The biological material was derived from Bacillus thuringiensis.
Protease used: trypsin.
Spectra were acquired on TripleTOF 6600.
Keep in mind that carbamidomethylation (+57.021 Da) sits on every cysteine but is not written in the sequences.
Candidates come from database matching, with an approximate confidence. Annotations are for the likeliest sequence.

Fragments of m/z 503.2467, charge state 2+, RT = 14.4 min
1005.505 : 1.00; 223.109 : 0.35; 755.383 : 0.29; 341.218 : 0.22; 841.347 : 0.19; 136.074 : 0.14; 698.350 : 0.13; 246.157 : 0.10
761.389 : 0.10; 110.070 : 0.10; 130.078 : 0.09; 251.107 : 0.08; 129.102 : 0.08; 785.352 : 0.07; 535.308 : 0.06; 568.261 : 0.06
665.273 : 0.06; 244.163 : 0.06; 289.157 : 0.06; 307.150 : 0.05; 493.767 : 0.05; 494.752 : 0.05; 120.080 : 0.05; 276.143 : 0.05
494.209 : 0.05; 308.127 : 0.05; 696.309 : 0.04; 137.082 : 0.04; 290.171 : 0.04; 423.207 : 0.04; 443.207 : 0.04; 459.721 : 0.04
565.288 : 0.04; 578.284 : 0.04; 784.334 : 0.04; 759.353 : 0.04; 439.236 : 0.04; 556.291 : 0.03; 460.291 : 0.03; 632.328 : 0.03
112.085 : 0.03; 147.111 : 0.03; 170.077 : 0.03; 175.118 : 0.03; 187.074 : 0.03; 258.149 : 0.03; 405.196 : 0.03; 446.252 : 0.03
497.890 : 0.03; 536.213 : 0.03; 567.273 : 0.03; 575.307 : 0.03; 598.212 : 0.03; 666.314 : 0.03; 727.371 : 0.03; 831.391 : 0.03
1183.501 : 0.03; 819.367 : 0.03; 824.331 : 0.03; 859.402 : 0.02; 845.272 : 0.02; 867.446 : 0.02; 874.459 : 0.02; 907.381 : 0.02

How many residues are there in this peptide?
Number of residues: 9.

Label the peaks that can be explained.
223.109 -> a2, 755.383 -> y7, 341.218 -> y3, 841.347 -> b8-H2O, 136.074 -> immonium Y, 698.350 -> y6, 110.070 -> immonium H, 251.107 -> b2, 129.102 -> y1-H2O, 535.308 -> y5, 665.273 -> b6, 244.163 -> y2, 308.127 -> b3, 459.721 -> y8++, 147.111 -> y1

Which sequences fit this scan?
SYGYGHPPK
Conf.: fairly high, 90%

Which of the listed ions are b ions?
b2, b3 and b6.

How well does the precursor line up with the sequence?
The error is +7.2 ppm relative to the theoretical m/z of 503.2431.

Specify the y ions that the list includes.
y1, y2, y3, y5, y6, y7 and y8.